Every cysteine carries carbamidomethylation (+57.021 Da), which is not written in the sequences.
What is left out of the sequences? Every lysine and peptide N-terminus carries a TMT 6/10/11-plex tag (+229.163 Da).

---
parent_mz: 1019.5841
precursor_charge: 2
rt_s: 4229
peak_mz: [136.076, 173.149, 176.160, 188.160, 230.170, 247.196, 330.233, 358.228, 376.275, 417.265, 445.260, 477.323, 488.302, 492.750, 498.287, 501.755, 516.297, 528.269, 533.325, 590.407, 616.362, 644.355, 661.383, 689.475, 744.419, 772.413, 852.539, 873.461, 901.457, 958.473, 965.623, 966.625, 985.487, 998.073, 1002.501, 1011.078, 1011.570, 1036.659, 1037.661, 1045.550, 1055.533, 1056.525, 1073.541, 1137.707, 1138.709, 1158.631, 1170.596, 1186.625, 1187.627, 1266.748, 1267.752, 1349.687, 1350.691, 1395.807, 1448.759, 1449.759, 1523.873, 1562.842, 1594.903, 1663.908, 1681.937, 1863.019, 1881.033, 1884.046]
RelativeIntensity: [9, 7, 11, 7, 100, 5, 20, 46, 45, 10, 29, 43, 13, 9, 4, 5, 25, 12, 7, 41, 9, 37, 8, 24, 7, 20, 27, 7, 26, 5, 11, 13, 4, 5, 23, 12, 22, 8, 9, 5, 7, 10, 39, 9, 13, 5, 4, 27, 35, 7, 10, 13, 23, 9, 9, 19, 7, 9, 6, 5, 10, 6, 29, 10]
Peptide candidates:
1. QSAQQETAIYVLTK (confidence 0.99)
Matched intensity: 76%
Bonds covered: 13 of 13
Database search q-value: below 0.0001
Organism: Drosophila melanogaster
Order not fixed by the main ion series: none
What each peak is:
mz,ion
136.08,imm Y
230.17,tag ion
330.23,a1
358.23,b1
376.28,y1
417.27,a2
445.26,b2
477.32,y2
488.30,a3
498.29,b3-H2O
516.30,b3
590.41,y3
616.36,a4
644.36,b4
689.48,y4
744.42,a5
772.41,b5
852.54,y5
873.46,a6
901.46,b6
965.62,y6
1002.50,b7
1011.08,p-NH3²⁺
1011.57,p-NH3²⁺ 13C
1036.66,y7
1037.66,y7 13C
1045.55,a8
1055.53,b8-H2O
1073.54,b8
1137.71,y8
1158.63,a9
1186.63,b9
1187.63,b9 13C
1266.75,y9
1267.75,y9 13C
1349.69,b10
1448.76,b11
1663.91,y13-NH3

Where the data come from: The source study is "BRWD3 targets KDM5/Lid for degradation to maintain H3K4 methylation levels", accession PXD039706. The sample material stems from Drosophila melanogaster. Experimental condition: material: embryos; time: 18-24 h after egg laying; extract: anti-HA immunoprecipitation; mixed conditions: BRWD3-HA IP and Oregon-R control IP, 3 replicates each. Digestion of the proteins employed trypsin. The peptide ions were fragmented by HCD; the mass spectrometer was Orbitrap Fusion.